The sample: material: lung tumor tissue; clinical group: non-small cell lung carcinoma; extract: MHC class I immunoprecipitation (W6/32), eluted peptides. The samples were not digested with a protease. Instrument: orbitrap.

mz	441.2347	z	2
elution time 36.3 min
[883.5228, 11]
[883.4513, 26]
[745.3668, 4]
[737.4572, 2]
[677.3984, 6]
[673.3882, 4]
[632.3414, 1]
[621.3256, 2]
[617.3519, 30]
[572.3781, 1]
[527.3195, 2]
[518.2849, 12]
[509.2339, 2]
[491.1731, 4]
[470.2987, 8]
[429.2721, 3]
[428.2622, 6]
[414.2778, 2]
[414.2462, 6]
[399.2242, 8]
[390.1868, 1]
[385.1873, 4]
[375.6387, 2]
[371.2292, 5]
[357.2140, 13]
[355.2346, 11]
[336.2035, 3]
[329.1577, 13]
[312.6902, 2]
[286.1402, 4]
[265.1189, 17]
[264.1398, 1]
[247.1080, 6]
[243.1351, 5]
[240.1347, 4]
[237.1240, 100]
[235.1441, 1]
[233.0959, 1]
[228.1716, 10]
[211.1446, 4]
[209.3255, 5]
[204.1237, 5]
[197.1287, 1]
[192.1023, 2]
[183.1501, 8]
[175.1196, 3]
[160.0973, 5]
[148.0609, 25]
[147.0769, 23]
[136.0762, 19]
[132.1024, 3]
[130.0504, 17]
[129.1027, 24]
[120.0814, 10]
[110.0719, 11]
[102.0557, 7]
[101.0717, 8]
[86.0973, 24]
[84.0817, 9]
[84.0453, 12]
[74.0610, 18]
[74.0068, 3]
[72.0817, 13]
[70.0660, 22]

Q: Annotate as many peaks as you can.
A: 148.0609: y1 +E | 390.1868: y3 +EI | 518.2849: y4 +K | 617.3519: y5 +V | 265.1189: b2 +TY | 621.3256: b5 +VKE | 130.0504: y1-H2O | 243.1351: y2-H2O | 247.1080: b2-H2O | 74.0610: a1 | 237.1240: a2 | 228.1716: internal VK | 357.2140: internal VKE | 371.2292: internal KEI | 470.2987: internal VKEI | 72.0817: V immonium | 84.0453: E-H2O immonium | 84.0817: K-NH3 immonium | 86.0973: L/I immonium | 102.0557: E immonium | 136.0762: Y immonium

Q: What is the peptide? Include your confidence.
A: TYVKEIE - high

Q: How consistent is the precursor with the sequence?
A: With a calculated m/z of 441.2344, the error comes to +0.7 ppm.

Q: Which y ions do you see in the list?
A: y1, y3, y4 and y5.

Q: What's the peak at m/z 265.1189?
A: The annotation at m/z 265.1189 is b2, which stands for the first 2 residues (TY), charge 1+.

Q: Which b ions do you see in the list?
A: b2 and b5.